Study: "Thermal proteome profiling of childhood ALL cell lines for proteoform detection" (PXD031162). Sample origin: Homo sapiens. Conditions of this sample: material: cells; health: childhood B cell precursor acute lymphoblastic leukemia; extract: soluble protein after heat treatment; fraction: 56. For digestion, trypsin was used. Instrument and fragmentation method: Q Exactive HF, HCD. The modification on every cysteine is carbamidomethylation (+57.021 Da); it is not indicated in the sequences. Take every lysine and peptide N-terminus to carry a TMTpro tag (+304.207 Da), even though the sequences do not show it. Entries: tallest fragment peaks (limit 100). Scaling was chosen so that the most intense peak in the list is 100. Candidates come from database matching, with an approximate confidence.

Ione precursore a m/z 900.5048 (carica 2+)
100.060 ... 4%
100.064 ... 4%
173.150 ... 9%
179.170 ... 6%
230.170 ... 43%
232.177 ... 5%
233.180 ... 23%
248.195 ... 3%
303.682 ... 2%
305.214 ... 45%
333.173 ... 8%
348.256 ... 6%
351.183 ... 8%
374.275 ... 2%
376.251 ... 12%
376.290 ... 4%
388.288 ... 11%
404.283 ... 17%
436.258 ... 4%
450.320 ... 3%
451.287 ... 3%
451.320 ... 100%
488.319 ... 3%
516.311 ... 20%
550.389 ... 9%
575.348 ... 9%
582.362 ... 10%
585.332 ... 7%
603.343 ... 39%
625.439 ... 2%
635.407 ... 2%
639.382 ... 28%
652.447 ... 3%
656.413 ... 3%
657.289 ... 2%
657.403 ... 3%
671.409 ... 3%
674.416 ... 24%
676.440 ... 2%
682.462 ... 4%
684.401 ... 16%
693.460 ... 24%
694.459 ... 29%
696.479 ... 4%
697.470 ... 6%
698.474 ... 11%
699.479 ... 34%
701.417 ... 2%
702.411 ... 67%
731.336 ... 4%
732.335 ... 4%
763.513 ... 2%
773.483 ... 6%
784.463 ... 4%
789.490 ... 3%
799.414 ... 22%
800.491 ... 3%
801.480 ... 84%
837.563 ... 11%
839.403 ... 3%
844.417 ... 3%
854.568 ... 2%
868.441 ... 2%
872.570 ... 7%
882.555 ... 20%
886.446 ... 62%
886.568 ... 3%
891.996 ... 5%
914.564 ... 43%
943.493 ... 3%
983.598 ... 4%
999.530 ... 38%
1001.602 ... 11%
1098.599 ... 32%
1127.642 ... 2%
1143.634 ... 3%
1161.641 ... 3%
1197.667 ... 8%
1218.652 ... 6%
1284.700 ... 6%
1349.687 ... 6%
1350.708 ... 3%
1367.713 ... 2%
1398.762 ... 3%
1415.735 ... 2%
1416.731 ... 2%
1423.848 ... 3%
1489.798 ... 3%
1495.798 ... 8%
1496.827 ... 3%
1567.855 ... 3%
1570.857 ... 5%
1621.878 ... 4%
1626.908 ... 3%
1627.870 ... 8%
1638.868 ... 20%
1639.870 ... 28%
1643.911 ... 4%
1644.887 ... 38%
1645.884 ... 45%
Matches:
1. PNSVVISCGMK: 99%
Modified residues: only the fixed ones; Theoretical neutral mass: 1798.9931 Da; Explained intensity: 55%; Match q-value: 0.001; Source protein: Developmentally-regulated GTP-binding protein 2 (DRG2, P55039); Order not shown by the fragments: P1-N2
Peak identities: 451.32 is y_1+ | 582.36 is y_2+ | 639.38 is y_3+ | 799.41 is y_4+ | 886.45 is y_5+ | 999.53 is y_6+ | 1098.60 is y_7+ | 1197.67 is y_8+ | 1284.70 is y_9+ | 516.31 is b_2+ | 603.34 is b_3+ | 702.41 is b_4+ | 801.48 is b_5+ | 914.56 is b_6+ | 1001.60 is b_7+ | 1218.65 is b_9+ | 1349.69 is b_10+ | 868.44 is y_5-H2O+ | 585.33 is b_3-H2O+ | 684.40 is b_4-H2O+ | 374.28 is a_1+ | 488.32 is a_2+ | 575.35 is a_3+ | 674.42 is a_4+ | 773.48 is a_5+ | 886.57 is a_6+ | 892.00 is prec-NH3++ | 305.21 is tag ion